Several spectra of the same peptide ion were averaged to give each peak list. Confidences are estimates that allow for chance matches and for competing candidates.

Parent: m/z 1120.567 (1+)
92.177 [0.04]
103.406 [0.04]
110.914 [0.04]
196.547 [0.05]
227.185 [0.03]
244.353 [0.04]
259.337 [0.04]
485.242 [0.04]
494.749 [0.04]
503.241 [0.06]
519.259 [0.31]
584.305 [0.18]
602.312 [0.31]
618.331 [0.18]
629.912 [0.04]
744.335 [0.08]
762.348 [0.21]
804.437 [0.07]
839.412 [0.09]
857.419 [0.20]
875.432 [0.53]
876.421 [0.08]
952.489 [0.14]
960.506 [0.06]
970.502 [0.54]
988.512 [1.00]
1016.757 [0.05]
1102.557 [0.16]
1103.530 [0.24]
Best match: SGTASVVC(cam)LLN
Conf.: 98%
Calculated monoisotopic mass: 1119.5594 Da; Explained intensity: 86%; Stretches of unproven order: S1-A4, S5-V6
Fragment assignments: 485.242 b6-18; 503.241 b6; 519.259 y4; 584.305 b7-18; 602.312 b7; 618.331 y5; 744.335 b8-18; 762.348 b8; 804.437 y7; 857.419 b9-18; 875.432 b9; 876.421 b9 iso1; 970.502 b10-18; 988.512 b10; 1102.557 p-18; 1103.530 p-17

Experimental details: Fragmentation = HCD.